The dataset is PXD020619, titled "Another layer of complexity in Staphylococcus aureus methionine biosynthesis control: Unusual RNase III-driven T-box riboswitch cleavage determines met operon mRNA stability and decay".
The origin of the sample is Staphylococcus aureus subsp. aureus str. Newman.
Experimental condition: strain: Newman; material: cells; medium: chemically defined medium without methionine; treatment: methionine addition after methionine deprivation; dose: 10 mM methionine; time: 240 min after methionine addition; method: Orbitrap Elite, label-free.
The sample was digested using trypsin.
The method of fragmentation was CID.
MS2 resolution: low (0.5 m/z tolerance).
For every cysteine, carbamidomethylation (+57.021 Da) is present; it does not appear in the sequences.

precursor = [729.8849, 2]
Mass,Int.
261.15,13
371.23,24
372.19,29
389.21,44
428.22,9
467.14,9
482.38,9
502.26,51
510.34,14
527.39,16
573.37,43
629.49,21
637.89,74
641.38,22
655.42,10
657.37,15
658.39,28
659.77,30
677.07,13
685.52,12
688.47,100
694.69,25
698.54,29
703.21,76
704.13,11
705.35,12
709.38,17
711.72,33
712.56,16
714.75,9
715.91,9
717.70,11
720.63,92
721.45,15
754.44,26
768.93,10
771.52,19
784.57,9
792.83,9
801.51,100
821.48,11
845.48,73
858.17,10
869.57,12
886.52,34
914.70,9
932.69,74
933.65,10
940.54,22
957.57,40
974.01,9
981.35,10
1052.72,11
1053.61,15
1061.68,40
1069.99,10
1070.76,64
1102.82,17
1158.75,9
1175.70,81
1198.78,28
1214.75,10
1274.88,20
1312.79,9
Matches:
1. LAVNEMLN[Deamidated]AIQNK, confident
Modified residues: deamidation on N8
Elemental formula: C62H107N17O21S
Precursor error: +0.3 ppm
Matched intensity: 67%
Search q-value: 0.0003
Protein match: Protein/nucleic acid deglycase HchA (hchA, A6QEK3)
Residues: 280-292
Protein's organism: Staphylococcus aureus
Precursor neutral mass: 1457.755 Da
Assignments: 261.15 -> y2+; 371.23 -> y3-H2O+; 372.19 -> y3-NH3+; 389.21 -> y3+; 467.14 -> y8++; 502.26 -> y4+; 510.34 -> b5-NH3+; 527.39 -> b5+; 573.37 -> y5+; 637.89 -> y11++; 641.38 -> b6-NH3+; 658.39 -> b6+; 688.47 -> y6+; 720.63 -> p-H2O++; 754.44 -> b7-NH3+; 771.52 -> b7+; 784.57 -> y7-NH3+; 801.51 -> y7+; 869.57 -> b8-NH3+; 886.52 -> b8+; 932.69 -> y8+; 933.65 -> y8+ isotope; 940.54 -> b9-NH3+; 957.57 -> b9+; 1052.72 -> b10-H2O+; 1053.61 -> b10-NH3+; 1061.68 -> y9+; 1070.76 -> b10+; 1175.70 -> y10+; 1198.78 -> b11+; 1274.88 -> y11+; 1312.79 -> b12+